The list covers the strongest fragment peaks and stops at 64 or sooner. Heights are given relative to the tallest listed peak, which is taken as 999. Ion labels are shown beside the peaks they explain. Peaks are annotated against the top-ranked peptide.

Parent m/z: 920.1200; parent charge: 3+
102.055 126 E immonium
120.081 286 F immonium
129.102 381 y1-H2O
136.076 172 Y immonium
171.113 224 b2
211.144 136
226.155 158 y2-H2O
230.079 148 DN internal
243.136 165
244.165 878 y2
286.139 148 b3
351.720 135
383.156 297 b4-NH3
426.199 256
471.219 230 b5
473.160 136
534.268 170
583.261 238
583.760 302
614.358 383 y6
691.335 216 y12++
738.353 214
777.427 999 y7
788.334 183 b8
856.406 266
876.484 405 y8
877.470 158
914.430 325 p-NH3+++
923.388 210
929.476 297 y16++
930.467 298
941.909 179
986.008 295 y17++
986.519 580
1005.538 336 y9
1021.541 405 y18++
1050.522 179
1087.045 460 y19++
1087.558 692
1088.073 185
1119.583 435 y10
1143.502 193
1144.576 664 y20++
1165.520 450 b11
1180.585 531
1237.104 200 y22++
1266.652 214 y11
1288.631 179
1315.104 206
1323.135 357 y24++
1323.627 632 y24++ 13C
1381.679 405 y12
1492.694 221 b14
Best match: LGDNADMALIELVDFNEVYNAGKPK and a sodium ion in place of a proton (+21.982 Da), position not fixed by the fragments
Certainty: high
Protein: Large ribosomal subunit protein bL17 (rplQ, F0RF19)
Neutral mass: 2757.338 Da

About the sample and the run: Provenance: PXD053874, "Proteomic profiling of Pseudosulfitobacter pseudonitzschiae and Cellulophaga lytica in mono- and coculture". Organisms in this study: Cellulophaga lytica and Pseudosulfitobacter pseudonitzschiae. Sample details: material: cells from agar colonies; medium: RMAR agar (1.2% agar). Enzyme used for proteolysis: trypsin. Note that the data were acquired on Orbitrap Exploris 480 with HCD fragmentation.